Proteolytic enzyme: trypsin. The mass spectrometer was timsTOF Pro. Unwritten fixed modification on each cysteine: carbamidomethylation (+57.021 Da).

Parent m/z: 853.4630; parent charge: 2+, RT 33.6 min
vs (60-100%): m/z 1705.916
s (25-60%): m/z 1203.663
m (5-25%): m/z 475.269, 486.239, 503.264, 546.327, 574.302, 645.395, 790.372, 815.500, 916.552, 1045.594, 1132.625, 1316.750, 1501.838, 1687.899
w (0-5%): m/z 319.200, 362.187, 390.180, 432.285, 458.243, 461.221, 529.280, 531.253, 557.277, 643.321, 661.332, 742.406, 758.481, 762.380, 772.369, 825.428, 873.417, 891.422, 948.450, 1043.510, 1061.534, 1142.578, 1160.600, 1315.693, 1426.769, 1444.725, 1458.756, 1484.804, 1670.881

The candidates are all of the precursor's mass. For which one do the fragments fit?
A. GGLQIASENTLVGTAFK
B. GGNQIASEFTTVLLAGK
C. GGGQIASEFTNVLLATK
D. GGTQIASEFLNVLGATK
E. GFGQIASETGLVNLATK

Final answer: E, GFGQIASETGLVNLATK.

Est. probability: 99%
Assigned peaks: 319.200 [y3], 362.187 [a4], 390.180 [b4], 432.285 [y4], 475.269 [a5], 486.239 [b5-NH3], 503.264 [b5], 546.327 [y5], 557.277 [b6-NH3], 574.302 [b6], 643.321 [b7-H2O], 645.395 [y6], 661.332 [b7], 742.406 [y15-H2O^2], 758.481 [y7], 762.380 [a8], 772.369 [b8-H2O], 790.372 [b8], 815.500 [y8], 873.417 [b9-H2O], 891.422 [b9], 916.552 [y9], 948.450 [b10], 1043.510 [b11-H2O], 1045.594 [y10], 1061.534 [b11], 1132.625 [y11], 1142.578 [b12-H2O], 1160.600 [b12], 1203.663 [y12], 1316.750 [y13], 1458.756 [b15], 1484.804 [y15-NH3], 1501.838 [y15], 1705.916 [p]